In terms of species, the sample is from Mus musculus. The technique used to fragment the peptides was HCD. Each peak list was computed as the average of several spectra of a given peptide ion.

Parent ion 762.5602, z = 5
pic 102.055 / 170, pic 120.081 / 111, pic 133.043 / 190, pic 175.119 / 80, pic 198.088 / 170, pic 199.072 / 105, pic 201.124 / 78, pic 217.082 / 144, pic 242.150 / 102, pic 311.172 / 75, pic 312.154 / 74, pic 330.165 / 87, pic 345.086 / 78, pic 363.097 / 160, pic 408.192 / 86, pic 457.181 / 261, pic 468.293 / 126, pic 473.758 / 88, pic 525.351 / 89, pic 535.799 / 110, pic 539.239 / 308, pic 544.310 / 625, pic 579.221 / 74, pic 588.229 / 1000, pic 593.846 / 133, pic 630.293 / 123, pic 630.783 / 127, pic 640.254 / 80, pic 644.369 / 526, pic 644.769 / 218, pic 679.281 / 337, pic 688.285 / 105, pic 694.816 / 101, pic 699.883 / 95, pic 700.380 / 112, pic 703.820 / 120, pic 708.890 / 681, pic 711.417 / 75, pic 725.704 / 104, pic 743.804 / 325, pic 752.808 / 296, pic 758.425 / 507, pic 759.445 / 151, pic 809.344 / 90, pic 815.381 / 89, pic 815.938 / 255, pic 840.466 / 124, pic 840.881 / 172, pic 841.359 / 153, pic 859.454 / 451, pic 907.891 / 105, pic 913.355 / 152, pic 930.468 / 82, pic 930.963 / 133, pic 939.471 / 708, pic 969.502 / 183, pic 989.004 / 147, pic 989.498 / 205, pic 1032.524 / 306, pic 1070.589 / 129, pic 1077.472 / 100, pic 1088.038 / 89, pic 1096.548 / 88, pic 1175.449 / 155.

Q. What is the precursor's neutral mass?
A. 3807.765 Da = 5 × (m/z − 1.00728).

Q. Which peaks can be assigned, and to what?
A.
175.119	y1 +R
468.293	y4 +PVP
544.310	y9^2+
593.846	y10^2+ +V
644.369	y11^2+ +T
708.890	y12^2+ +E
758.425	y13^2+ +V
815.938	y14^2+ +D
859.454	y15^2+ +S
939.471	y16^2+ +C(+57.02)
989.004	y17^2+ +V
1032.524	y18^2+ +S
1096.548	y19^2+ +Q
640.254	b4
913.355	b7 +ASD
457.181	b7^2+
1175.449	b9 +FD
588.229	b9^2+
644.769	b10^2+ +I
688.285	b11^2+ +S
752.808	b12^2+ +E
809.344	b13^2+ +I
1070.589	y9-NH3
535.799	y9-NH3^2+
699.883	y12-H2O^2+
700.380	y12-NH3^2+
930.468	y16-H2O^2+
930.963	y16-NH3^2+
1088.038	y19-NH3^2+
815.381	b7-H3PO4
408.192	b7-H3PO4^2+
1077.472	b9-H3PO4
539.239	b9-H3PO4^2+
579.221	b9-H2O^2+
679.281	b11-H2O^2+
703.820	b12-H3PO4^2+
743.804	b12-H2O^2+
907.891	b15-H2O^2+
199.072	internal SE-H2O
201.124	internal IS
217.082	internal SE
242.150	internal IQ
312.154	internal ISE-H2O
330.165	internal ISE
345.086	internal C(+57.02)SD-H2O
363.097	internal C(+57.02)SD
102.055	imm(E)
120.081	imm(F)
133.043	imm(C(cam))
989.498	y17^2+ isotope

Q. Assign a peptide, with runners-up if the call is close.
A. (+144.10)-RGS(+79.97)DASDFDISEIQSVC(+57.02)SDVETVPQTHRPVPR
Chance of being right: 95%
Competing matches: -

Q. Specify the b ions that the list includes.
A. b4, b7, b9, b10, b11, b12 and b13.

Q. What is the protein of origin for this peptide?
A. Dystonin (Dst, Q91ZU6), residues 7331 to 7362.

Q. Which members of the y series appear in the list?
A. y1, y4, y9, y10, y11, y12, y13, y14, y15, y16, y17, y18 and y19.

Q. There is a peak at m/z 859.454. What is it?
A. At m/z 859.454 the ion is y15^2+, which denotes the last 15 residues (SDVETVPQTHRPVPR), charge 2+.